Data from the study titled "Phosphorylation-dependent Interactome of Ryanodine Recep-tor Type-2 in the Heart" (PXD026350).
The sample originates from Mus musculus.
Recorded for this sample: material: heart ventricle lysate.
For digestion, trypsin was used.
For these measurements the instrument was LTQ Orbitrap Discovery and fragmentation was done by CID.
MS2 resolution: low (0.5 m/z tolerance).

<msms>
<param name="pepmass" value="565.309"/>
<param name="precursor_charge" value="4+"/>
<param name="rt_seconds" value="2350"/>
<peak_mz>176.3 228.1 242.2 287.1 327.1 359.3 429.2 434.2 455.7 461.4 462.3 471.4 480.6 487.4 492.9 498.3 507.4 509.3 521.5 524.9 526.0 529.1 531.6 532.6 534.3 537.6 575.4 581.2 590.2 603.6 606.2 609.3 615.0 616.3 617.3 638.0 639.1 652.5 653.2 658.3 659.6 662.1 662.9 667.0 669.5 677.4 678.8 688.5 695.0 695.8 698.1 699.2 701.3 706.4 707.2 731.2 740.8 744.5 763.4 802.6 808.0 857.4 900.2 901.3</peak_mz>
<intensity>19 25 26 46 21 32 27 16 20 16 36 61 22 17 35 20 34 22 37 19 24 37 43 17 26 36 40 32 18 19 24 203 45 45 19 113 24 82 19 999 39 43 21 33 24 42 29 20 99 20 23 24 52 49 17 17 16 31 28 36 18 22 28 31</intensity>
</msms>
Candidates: {"[Carbamidomethyl]-TQFGDKIHNFGVIQEKLAR": "70%"}
Neutral mass: 2257.207 Da
Peak annotations: 287.1 = b2 | 359.3 = y3 | 507.4 = y9^2 | 606.2 = b5 | 609.3 = y16^3 | 616.3 = y5 | 617.3 = y5 isotope | 638.0 = y11^2 | 658.3 = y17^3 | 695.0 = y18-H2O^3 | 744.5 = y6